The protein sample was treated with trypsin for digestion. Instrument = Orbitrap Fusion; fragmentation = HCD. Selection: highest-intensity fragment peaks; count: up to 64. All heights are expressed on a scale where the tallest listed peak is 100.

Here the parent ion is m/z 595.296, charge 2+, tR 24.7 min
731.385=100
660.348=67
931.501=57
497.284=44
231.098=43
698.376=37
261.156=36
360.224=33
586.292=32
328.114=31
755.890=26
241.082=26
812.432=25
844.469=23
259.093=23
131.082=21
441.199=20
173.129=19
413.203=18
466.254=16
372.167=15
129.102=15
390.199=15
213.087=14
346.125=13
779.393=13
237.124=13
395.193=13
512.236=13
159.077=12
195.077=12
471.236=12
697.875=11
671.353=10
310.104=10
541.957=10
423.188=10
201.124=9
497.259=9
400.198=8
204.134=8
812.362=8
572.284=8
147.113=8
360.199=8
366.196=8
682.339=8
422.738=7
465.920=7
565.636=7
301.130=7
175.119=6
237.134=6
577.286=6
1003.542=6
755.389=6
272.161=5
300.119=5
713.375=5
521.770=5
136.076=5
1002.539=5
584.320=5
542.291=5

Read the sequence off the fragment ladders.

Precursor record: m/z 595.296 | charge 2+ | neutral mass 1188.577 Da.

y-ion series, C-terminus onward, starting at 19.018 (water plus a proton):
y1 147.113: +128.095 = K
y2 204.134: +57.021 = G
y3 261.156: +57.022 = G
y4 360.224: +99.068 = V
y5 497.284: +137.060 = H
y6 660.348: +163.064 = Y
y7 731.385: +71.037 = A
y8 844.469: +113.084 = L/I
y9 931.501: +87.032 = S
Last y -> MH+ (whole peptide): 258.08 = possibly E + E

b ladder from the N-terminus, baseline proton = 1.007:
b2 259.093: +258.086 = possibly E + E
b3 346.125: +87.032 = S

Combined: (258.086 Da)SLAYHVGGK. These steps give only the mass of each gap. Mass does not tell L from I, so L stands for either.

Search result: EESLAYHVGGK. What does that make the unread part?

EE accounts for the 258.086 gap (calc. 258.085).
Whole peptide: calculated 1188.578 Da, measured 1188.577.

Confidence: 99%
Peak identities: y1-18 129.102, Imm-Y 136.076, y1 147.113, internal-SL-28 173.129, internal-SL 201.124, y2 204.134, a2 231.098, internal-HV 237.134, b2-18 241.082, b2 259.093, y3 261.156, internal-SLA 272.161, internal-YH 301.130, b3-18 328.114, b3 346.125, y4 360.224, y7^2+ 366.196, internal-AYH 372.167, internal-YHV 400.198, y8^2+ 422.738, b4-18 441.199, y9^2+ 466.254, internal-AYHV 471.236, y5 497.284, b5-18 512.236, y10-18^2+ 521.770, precursor-18^2+ 586.292, y6 660.348, y7 731.385, b7-18 812.362, y8 844.469, y9 931.501